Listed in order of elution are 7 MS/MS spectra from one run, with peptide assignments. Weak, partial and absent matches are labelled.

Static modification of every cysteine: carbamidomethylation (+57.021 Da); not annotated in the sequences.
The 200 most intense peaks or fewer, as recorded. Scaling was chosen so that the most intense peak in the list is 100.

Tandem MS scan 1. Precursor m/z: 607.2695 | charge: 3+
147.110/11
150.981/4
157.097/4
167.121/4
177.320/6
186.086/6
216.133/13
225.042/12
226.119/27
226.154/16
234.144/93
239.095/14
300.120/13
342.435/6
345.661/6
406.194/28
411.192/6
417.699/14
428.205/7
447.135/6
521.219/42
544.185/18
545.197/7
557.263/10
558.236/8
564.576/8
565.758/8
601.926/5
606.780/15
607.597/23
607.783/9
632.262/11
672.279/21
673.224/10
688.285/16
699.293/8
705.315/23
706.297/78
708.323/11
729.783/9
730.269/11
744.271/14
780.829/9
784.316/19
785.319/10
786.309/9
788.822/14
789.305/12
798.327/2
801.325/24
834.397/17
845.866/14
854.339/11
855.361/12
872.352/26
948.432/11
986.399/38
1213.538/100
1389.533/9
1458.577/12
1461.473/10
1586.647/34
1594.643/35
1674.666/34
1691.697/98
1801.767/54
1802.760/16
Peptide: KPSDEDEANKGQN[Deamidated]GDSK
Assignment confidence: 99%
Also possible: -
Fragment assignments: 147.110 (y1), 157.097 (b3²⁺), 186.086 (AN internal), 216.133 (y2-H2O), 226.154 (b2), 234.144 (y2), 300.120 (PSD internal), 406.194 (y4), 411.192 (b4-NH3), 417.699 (y8²⁺), 428.205 (b4), 447.135 (SDED internal), 521.219 (y5), 544.185 (PSDED internal), 557.263 (b5), 565.758 (y11-H2O²⁺), 632.262 (y6-NH3), 672.279 (b6), 688.285 (y7-H2O), 699.293 (b13-NH3²⁺), 706.297 (y7), 788.822 (y15-H2O²⁺), 789.305 (y15-NH3²⁺), 801.325 (b7), 834.397 (y8), 854.339 (b8-H2O), 872.352 (b8), 948.432 (y9), 986.399 (b9), 1586.647 (b15), 1594.643 (y15), 1674.666 (y16-NH3), 1691.697 (y16)

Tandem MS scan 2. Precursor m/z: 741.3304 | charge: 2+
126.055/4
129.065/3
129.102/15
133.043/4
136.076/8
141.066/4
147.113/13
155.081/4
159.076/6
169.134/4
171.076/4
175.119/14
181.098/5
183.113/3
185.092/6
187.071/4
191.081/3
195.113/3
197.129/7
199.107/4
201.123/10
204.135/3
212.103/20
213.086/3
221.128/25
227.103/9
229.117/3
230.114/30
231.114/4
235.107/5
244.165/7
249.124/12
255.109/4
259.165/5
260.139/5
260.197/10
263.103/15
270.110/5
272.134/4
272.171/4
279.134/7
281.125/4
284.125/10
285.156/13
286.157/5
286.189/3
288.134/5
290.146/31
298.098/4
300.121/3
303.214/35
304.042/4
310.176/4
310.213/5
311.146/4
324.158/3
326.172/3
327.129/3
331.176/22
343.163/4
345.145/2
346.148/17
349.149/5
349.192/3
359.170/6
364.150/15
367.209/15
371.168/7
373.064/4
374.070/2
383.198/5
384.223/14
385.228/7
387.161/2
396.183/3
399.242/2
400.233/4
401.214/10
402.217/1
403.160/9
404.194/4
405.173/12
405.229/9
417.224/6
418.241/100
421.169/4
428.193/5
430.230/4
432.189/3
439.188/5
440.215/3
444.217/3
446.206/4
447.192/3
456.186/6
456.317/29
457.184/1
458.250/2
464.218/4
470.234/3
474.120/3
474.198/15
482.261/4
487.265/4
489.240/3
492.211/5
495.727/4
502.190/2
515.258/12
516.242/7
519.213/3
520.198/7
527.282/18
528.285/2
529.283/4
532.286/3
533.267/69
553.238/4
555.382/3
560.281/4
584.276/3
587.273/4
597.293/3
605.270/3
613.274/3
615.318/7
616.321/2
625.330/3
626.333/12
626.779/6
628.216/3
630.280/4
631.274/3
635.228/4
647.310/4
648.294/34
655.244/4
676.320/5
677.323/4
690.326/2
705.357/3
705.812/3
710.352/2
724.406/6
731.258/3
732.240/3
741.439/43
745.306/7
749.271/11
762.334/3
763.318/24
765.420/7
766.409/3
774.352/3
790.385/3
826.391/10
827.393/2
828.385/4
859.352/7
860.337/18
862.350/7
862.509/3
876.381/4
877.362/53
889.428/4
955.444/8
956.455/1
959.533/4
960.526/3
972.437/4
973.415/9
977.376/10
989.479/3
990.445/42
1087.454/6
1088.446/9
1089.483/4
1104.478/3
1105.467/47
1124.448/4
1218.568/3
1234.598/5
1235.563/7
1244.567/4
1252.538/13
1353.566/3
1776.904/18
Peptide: AGTFDLNDDN[Deamidated]DRK
Assignment confidence: 99%
Also possible: -
Fragment assignments: 129.065 (b2), 129.102 (y1-H2O), 141.066 (GT-H2O internal), 147.113 (y1), 159.076 (GT internal), 201.123 (DL-CO internal), 212.103 (b3-H2O), 221.128 (TF-CO internal), 229.117 (DL internal), 230.114 (b3), 231.114 (TF-H2O internal), 235.107 (FD-CO internal), 249.124 (TF internal), 263.103 (FD internal), 272.134 (DR internal), 286.189 (y2-NH3), 303.214 (y2), 343.163 (DLN internal), 359.170 (b4-H2O), 364.150 (TFD internal), 387.161 (N[Deamidated]DR internal), 400.233 (y3-H2O), 401.214 (y3-NH3), 402.217 (y3-NH3 iso1), 418.241 (y3), 421.169 (GTFD internal), 439.188 (y7²⁺), 474.198 (b5-H2O), 492.211 (b5), 495.727 (y8²⁺), 502.190 (DN[Deamidated]DR internal), 515.258 (y4-H2O), 516.242 (y4-NH3), 533.267 (y4), 553.238 (y9²⁺), 587.273 (b6-H2O), 626.779 (y10²⁺), 630.280 (y5-H2O), 631.274 (y5-NH3), 648.294 (y5), 705.812 (y12²⁺), 745.306 (y6-H2O), 763.318 (y6), 859.352 (y7-H2O), 860.337 (y7-NH3), 877.362 (y7), 972.437 (y8-H2O), 973.415 (y8-NH3), 990.445 (y8), 1087.454 (y9-H2O), 1088.446 (y9-NH3), 1105.467 (y9), 1252.538 (y10)

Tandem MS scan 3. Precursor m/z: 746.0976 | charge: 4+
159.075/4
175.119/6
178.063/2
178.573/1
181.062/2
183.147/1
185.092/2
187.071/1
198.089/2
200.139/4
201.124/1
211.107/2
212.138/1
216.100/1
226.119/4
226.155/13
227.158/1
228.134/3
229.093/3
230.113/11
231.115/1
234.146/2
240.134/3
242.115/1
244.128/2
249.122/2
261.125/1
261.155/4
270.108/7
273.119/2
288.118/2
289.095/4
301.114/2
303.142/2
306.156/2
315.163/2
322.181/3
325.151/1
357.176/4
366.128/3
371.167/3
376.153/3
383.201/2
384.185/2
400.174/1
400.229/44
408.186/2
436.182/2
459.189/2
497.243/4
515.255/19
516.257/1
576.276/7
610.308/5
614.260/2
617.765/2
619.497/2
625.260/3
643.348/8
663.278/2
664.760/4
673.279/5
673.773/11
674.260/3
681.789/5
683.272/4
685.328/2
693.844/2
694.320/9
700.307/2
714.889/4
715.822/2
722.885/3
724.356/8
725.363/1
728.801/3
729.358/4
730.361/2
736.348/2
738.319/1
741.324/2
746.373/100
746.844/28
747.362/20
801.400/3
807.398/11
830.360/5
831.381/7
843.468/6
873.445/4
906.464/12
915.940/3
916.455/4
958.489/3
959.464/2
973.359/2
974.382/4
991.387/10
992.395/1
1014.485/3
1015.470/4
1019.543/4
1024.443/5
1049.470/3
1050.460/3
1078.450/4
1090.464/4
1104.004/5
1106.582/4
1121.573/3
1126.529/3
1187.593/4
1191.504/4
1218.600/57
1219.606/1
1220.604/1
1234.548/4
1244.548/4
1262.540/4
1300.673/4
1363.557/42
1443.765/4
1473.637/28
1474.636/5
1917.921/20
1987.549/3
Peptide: GTEFNNLCQSSGENPKPYDTVKDGPGR[Methyl]
Assignment confidence: 45%
Also possible: GTEFNNLCQSSGENPKPYDTVKD[Methyl]GPGR, probability 20%; something else, probability 35%
Fragment assignments (best match): 159.075 (b2), 249.122 (y5-H2O²⁺), 270.108 (b3-H2O), 288.118 (b3), 301.114 (GEN internal), 322.181 (y6²⁺), 383.201 (y4-NH3), 400.229 (y4), 497.243 (y5-H2O), 515.255 (y5), 516.257 (y5 iso1), 643.348 (y6), 663.278 (b6), 843.468 (y8), 915.940 (y17²⁺), 958.489 (y9), 959.464 (y18²⁺), 1014.485 (y19-H2O²⁺), 1121.573 (y10), 1218.600 (y11), 1219.606 (y11 iso1), 1443.765 (y13), 1917.921 (y18)

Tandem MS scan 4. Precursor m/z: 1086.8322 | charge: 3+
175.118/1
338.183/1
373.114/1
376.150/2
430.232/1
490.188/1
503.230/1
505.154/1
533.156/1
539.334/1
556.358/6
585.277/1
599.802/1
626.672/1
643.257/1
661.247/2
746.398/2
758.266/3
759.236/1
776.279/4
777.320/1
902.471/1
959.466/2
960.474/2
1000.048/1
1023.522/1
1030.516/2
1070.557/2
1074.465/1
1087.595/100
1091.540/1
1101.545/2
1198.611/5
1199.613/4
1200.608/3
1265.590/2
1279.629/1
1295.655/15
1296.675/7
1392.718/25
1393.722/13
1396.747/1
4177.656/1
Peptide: KMEVNPYDLPCDCKDPPPAAGCADVGRPK isolated at M+1
Assignment confidence: 85%
Also possible: something else, probability 15%
Fragment assignments: 376.150 (PYD internal), 539.334 (y5-NH3), 556.358 (y5), 585.277 (b5-NH3), 599.802 (y12²⁺), 661.247 (PCDCK internal), 902.471 (y8), 959.466 (y9), 960.474 (y9 iso1), 1030.516 (y10), 1101.545 (y11), 1198.611 (y12), 1199.613 (y12 iso1), 1200.608 (y12 iso2), 1295.655 (y13), 1392.718 (y14), 1393.722 (y14 iso1)

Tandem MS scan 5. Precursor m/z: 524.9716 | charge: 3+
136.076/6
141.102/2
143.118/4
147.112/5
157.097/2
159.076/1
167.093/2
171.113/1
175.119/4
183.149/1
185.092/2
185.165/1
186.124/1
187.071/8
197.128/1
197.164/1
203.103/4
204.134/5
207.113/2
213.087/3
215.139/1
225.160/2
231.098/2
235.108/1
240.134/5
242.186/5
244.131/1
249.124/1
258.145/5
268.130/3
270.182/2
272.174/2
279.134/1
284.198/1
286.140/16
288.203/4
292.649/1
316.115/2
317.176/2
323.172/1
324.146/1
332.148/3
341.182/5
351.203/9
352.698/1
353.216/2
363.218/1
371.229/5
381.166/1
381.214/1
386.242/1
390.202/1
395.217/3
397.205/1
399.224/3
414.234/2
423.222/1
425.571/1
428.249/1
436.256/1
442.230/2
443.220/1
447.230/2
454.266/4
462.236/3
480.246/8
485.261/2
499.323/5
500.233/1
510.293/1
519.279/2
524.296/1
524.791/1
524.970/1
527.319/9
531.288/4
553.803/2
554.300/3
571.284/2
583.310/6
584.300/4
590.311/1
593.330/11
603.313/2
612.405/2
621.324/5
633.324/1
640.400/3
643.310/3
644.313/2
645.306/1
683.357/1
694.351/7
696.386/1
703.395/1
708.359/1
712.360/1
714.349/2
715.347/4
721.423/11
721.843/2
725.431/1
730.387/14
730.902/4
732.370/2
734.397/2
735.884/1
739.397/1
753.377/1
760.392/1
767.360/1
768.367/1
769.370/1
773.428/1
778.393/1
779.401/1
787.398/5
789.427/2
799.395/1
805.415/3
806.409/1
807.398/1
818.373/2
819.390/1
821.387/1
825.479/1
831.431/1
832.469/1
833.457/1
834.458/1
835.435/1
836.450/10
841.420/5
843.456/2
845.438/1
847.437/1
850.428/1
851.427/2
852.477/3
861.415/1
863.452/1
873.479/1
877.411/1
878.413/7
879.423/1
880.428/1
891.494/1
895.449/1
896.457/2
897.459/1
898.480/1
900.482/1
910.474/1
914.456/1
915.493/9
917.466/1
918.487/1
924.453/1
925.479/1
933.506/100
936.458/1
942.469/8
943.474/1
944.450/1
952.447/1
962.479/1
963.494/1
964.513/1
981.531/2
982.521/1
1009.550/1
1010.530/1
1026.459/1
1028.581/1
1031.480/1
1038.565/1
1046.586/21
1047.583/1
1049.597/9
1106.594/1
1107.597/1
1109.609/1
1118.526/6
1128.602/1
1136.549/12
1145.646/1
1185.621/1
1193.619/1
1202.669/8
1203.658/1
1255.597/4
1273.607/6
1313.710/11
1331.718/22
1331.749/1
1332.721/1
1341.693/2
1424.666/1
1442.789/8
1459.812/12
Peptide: LKEGVLPDKLEFGK
Assignment confidence: 75%
Also possible: something else, probability 25%
Fragment assignments: 147.112 (y1), 157.097 (GV internal), 159.076 (EG-CO internal), 185.092 (PD-CO internal), 186.124 (y2-H2O), 187.071 (EG internal), 204.134 (y2), 213.087 (PD internal), 225.160 (b2-NH3), 240.134 (KE-H2O internal), 242.186 (b2), 244.131 (DK internal), 258.145 (KE internal), 268.130 (EGV-H2O internal), 270.182 (GVL internal), 286.140 (EGV internal), 341.182 (PDK internal), 351.203 (y3), 352.698 (y6-NH3²⁺), 353.216 (b3-H2O), 371.229 (b3), 390.202 (LEF internal), 399.224 (EGVL internal), 414.234 (KEGV internal), 428.249 (b4), 454.266 (LPDK internal), 462.236 (y4-H2O), 480.246 (y4), 499.323 (a5), 510.293 (b5-NH3), 524.970 (precursor³⁺), 527.319 (b5), 583.310 (PDKLE internal), 593.330 (y5), 612.405 (a6), 640.400 (b6), 721.423 (y6), 834.458 (b8-H2O), 836.450 (y7), 852.477 (b8), 915.493 (y8-H2O), 933.506 (y8), 1028.581 (y9-H2O), 1046.586 (y9), 1047.583 (y9 iso1), 1145.646 (y10), 1202.669 (y11), 1313.710 (y12-H2O), 1331.718 (y12), 1332.721 (y12 iso1), 1442.789 (y13-NH3), 1459.812 (y13)

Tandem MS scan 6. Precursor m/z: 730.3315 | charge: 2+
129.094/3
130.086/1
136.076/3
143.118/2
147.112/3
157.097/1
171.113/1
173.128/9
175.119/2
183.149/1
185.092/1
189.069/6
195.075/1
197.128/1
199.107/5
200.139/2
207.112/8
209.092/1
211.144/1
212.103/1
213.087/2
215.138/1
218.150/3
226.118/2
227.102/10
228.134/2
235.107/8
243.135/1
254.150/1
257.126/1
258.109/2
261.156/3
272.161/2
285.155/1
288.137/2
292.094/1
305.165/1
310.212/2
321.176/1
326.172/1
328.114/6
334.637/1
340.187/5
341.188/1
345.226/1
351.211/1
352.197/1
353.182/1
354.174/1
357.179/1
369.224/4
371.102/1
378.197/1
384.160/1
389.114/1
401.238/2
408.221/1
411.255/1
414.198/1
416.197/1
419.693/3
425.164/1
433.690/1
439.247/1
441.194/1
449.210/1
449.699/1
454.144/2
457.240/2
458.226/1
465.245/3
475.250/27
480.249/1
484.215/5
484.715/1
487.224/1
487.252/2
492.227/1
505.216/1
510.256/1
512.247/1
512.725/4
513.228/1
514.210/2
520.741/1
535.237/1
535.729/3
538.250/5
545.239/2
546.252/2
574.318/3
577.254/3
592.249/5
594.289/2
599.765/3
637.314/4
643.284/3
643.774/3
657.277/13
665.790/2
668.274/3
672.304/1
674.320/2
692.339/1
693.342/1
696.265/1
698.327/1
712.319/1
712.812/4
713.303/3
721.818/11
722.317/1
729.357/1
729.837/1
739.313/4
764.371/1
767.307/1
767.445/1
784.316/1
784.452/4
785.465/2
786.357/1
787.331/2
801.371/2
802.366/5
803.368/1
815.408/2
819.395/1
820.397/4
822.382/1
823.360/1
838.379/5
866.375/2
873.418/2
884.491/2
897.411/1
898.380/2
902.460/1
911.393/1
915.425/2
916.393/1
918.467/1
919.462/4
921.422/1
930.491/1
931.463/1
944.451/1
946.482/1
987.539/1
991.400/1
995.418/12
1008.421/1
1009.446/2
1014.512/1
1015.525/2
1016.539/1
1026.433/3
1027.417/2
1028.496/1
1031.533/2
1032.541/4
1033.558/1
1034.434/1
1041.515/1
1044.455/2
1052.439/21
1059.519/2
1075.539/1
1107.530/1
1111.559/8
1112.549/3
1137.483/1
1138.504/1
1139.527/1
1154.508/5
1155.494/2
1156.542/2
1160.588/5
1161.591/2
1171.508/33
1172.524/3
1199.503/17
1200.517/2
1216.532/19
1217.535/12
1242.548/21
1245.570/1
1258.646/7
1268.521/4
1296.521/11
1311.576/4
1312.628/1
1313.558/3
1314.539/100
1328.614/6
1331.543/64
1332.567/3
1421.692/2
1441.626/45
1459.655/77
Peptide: no reliable match

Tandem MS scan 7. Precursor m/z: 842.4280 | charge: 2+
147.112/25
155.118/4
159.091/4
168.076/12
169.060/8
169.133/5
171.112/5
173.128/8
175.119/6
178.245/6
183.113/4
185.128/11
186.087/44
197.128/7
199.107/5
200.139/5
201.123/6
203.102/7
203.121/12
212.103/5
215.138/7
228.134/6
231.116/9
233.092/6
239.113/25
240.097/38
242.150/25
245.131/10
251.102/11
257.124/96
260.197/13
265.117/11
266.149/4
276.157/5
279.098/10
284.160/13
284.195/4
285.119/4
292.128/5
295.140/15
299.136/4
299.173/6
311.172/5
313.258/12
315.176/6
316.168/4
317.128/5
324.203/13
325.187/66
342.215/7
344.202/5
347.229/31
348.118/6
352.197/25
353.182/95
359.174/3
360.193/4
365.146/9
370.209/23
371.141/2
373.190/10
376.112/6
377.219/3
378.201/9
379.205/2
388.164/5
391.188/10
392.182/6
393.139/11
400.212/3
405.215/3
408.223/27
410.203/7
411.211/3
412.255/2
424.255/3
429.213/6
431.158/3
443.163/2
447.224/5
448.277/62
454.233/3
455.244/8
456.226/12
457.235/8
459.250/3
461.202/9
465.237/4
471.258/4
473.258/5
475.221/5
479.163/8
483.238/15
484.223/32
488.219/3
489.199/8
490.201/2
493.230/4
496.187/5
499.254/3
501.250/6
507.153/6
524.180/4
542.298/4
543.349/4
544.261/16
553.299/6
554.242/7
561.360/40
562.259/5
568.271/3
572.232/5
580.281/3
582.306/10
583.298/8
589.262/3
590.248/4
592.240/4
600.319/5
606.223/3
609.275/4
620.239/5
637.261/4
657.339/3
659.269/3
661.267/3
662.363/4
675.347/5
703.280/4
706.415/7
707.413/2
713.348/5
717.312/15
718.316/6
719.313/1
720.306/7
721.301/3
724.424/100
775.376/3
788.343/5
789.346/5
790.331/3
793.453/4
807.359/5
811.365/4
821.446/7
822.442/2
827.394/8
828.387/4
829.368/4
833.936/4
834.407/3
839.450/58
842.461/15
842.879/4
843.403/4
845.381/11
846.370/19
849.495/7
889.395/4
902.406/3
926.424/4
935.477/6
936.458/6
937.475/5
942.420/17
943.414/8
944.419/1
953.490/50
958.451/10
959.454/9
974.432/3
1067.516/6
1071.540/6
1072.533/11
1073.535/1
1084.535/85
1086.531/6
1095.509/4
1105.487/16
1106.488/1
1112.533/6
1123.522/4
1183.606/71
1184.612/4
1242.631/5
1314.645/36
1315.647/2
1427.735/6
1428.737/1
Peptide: QGALMVMNN[Deamidated]YLTSIK
Assignment confidence: 98%
Also possible: -
Fragment assignments: 147.112 (y1), 168.076 (b2-H2O), 169.060 (b2-NH3), 173.128 (SI-CO internal), 183.113 (SI-H2O internal), 185.128 (AL internal), 186.087 (b2), 197.128 (LT-H2O internal), 201.123 (SI internal), 203.121 (MV-CO internal), 215.138 (LT internal), 231.116 (MV internal), 239.113 (b3-H2O), 240.097 (b3-NH3), 242.150 (GAL internal), 245.131 (LM internal), 251.102 (N[Deamidated]Y-CO internal), 257.124 (b3), 260.197 (y2), 279.098 (N[Deamidated]Y internal), 316.168 (ALM internal), 342.215 (a4), 344.202 (LMV internal), 347.229 (y3), 352.197 (b4-H2O), 353.182 (b4-NH3), 360.193 (YLT-H2O internal), 370.209 (b4), 373.190 (GALM internal), 378.201 (YLT internal), 379.205 (YLT internal iso1), 392.182 (N[Deamidated]YL internal), 393.139 (NN[Deamidated]Y internal), 448.277 (y4), 465.237 (YLTS internal), 473.258 (a5), 483.238 (b5-H2O), 484.223 (b5-NH3), 493.230 (N[Deamidated]YLT internal), 501.250 (b5), 524.180 (MNN[Deamidated]Y internal), 543.349 (y5-H2O), 561.360 (y5), 582.306 (b6-H2O), 600.319 (b6), 706.415 (y6-H2O), 707.413 (y6-H2O iso1), 713.348 (b7-H2O), 724.424 (y6), 821.446 (y7-H2O), 822.442 (y7-H2O iso1), 827.394 (b8-H2O), 839.450 (y7), 935.477 (y8-H2O), 936.458 (y8-NH3), 942.420 (b9-H2O), 953.490 (y8), 1067.516 (y9-NH3), 1084.535 (y9), 1105.487 (b10-H2O), 1106.488 (b10-H2O iso1), 1183.606 (y10), 1184.612 (y10 iso1), 1314.645 (y11), 1315.647 (y11 iso1), 1427.735 (y12), 1428.737 (y12 iso1)

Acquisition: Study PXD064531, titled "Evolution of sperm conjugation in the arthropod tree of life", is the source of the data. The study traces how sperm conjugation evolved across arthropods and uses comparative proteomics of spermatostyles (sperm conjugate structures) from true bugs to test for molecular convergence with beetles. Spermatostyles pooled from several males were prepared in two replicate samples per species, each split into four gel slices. Sample conditions: organism: Cuerna striata; material: spermatostyles (pooled from several males); extract: SDS-PAGE gel slice, in-gel tryptic digest; fraction: gel slice 3. Proteins were cut into peptides with trypsin. The experiment used Orbitrap Fusion Lumos as its mass spectrometer.